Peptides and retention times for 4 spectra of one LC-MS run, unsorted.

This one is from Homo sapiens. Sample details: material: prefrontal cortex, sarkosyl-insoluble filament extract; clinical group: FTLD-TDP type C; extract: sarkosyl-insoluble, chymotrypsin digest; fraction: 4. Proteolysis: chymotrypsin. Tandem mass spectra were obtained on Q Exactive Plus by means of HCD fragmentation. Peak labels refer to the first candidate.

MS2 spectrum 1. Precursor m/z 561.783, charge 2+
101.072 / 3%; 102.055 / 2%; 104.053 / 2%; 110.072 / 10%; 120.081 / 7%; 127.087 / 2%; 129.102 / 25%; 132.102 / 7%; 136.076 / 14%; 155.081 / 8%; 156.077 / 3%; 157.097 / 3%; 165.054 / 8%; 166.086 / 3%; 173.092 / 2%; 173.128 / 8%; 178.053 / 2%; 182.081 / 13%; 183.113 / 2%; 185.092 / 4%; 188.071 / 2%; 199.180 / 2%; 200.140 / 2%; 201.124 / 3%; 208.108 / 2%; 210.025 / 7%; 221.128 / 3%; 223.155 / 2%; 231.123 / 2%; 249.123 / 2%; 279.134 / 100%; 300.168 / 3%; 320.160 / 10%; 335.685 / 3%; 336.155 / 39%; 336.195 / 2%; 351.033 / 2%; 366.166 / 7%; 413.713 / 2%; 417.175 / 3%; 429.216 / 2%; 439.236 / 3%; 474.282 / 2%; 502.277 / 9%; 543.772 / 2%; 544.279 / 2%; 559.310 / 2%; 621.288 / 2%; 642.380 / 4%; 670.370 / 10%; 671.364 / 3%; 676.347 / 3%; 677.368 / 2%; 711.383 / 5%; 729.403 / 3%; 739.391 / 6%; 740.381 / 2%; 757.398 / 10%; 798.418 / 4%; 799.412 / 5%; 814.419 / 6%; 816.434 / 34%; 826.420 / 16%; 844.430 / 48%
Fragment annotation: y1 at 182.081; y2 at 279.134; y3 at 366.166; y6 at 621.288; b4 at 502.277; b5++ at 300.168; b6 at 670.370; b6++ at 335.685; b7 at 757.398; b8 at 844.430; b7-H2O at 739.391; b8-H2O at 826.420; b8-H2O++ at 413.713; a4 at 474.282; a7 at 729.403; a8 at 816.434; int SP-CO at 157.097; int SP at 185.092; int TF-CO at 221.128; int TF at 249.123; F immonium at 120.081; Y immonium at 136.076
Candidate: RPTFPASSPY [0.99]
Elution time: 52.6 minutes

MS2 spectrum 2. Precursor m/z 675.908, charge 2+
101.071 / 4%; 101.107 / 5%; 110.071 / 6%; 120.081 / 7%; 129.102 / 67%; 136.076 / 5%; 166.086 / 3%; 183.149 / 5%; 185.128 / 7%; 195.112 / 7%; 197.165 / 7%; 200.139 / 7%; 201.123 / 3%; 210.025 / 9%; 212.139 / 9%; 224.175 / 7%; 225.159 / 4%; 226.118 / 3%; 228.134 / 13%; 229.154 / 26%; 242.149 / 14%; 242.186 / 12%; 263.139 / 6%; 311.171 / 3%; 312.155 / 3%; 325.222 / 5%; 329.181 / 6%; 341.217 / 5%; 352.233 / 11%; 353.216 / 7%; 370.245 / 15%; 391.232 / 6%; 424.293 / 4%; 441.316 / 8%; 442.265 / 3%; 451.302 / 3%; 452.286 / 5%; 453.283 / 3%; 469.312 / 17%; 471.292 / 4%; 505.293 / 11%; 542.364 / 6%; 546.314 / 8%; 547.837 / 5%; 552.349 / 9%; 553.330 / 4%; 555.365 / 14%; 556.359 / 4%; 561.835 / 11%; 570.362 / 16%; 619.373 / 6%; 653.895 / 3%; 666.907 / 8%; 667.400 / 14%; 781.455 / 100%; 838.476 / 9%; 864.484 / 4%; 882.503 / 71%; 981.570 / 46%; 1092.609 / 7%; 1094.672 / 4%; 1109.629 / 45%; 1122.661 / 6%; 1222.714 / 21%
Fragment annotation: y2 at 229.154; y5 at 555.365; y7 at 781.455; y7++ at 391.232; y8 at 882.503; y9 at 981.570; y10 at 1109.629; y11 at 1222.714; b2 at 242.186; b3 at 370.245; b4 at 469.312; b5 at 570.362; b9++ at 505.293; b10 at 1122.661; b10++ at 561.835; y10-NH3 at 1092.609; y10-H2O++ at 546.314; b2-H2O at 224.175; b2-NH3 at 225.159; b3-H2O at 352.233; b3-NH3 at 353.216; b4-H2O at 451.302; b4-NH3 at 452.286; b5-H2O at 552.349; b5-NH3 at 553.330; a1 at 101.107; a4 at 441.316; a5 at 542.364; a10 at 1094.672; precursor-H2O++ at 666.907; precursor-NH3++ at 667.400; int QV-CO at 200.139; int VT at 201.123; int QV at 228.134; int LQ at 242.149; int QVT-H2O at 311.171; int QVT at 329.181; int LQV at 341.217; int LQVT at 442.265; Q immonium at 101.071
Candidate: KLQVTPEGRIPL [0.99]
Elution time: 70.5 minutes

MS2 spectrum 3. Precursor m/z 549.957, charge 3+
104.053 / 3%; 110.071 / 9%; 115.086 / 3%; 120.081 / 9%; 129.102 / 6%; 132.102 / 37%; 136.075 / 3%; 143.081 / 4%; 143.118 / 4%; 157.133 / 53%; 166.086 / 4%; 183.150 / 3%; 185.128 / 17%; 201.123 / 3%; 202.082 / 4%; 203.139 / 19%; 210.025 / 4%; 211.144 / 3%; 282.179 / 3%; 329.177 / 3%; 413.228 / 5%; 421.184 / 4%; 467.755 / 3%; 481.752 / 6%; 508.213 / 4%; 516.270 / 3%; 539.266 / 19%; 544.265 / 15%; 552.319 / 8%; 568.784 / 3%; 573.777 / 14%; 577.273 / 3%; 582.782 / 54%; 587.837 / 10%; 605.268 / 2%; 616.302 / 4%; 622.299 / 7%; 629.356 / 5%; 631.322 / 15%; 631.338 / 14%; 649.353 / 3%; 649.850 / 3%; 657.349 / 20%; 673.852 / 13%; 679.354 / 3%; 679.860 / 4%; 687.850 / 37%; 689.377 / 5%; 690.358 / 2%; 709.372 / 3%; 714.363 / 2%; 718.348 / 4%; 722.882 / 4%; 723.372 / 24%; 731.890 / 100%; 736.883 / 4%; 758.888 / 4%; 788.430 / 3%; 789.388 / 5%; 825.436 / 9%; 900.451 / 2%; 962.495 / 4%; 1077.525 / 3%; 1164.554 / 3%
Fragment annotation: y1 at 132.102; y2 at 203.139; b4 at 413.228; b5 at 544.265; b6 at 657.349; b6++ at 329.177; b8 at 825.436; b9 at 962.495; b9++ at 481.752; b10 at 1077.525; b10++ at 539.266; b11 at 1164.554; b11++ at 582.782; b13++ at 687.850; b14++ at 723.372; b15++ at 758.888; y2-H2O at 185.128; b11-H2O++ at 573.777; b12-H2O++ at 622.299; b14-H2O++ at 714.363; a5 at 516.270; a6 at 629.356; int AA-CO at 115.086; int AA at 143.081; int IP-CO at 183.150; int IP at 211.144; int IPA at 282.179; int PAHD at 421.184; int PAHDS at 508.213; int PAHDSP at 605.268; M immonium at 104.053; H immonium at 110.071
Candidate: RAANMIPAHDSPLAAL [0.99]
Elution time: 82.2 minutes

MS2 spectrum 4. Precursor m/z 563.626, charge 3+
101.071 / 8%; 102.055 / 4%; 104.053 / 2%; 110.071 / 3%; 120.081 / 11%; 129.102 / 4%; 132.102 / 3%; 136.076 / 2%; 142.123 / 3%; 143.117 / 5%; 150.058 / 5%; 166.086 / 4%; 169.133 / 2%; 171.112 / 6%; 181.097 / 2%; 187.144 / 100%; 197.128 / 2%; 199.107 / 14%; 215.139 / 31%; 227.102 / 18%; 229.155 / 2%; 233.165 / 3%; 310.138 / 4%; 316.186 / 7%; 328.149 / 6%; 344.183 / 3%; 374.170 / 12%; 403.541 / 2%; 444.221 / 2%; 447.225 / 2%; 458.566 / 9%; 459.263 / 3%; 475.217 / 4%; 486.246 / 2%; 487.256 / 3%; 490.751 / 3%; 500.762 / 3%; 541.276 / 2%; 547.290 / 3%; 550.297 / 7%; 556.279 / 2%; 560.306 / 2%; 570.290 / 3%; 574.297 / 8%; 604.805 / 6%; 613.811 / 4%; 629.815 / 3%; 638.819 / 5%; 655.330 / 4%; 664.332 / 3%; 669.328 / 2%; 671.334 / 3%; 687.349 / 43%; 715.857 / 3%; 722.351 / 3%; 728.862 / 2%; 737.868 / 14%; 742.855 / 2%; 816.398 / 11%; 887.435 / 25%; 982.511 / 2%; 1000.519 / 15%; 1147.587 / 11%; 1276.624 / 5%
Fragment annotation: y1 at 166.086; y4 at 550.297; y5 at 687.349; y5++ at 344.183; y6 at 816.398; y7 at 887.435; y7++ at 444.221; y8 at 1000.519; y8++ at 500.762; y9 at 1147.587; y9++ at 574.297; y10 at 1276.624; y10++ at 638.819; y11+++ at 458.566; y12++ at 737.868; b2 at 215.139; b3 at 316.186; b10++ at 570.290; y8-H2O at 982.511; y10-H2O++ at 629.815; y12-H2O++ at 728.862; b2-H2O at 197.128; b6-H2O at 671.334; a2 at 187.144; int TP-CO at 171.112; int TP-H2O at 181.097; int TP at 199.107; int PE at 227.102; int TPE-H2O at 310.138; int TPE at 328.149; int PEF at 374.170; int TPEF at 475.217; int PEFL at 487.256; E immonium at 102.055; H immonium at 110.071; F immonium at 120.081
Candidate: TLTPEFLAEHRIDF [0.99]
Elution time: 93.6 minutes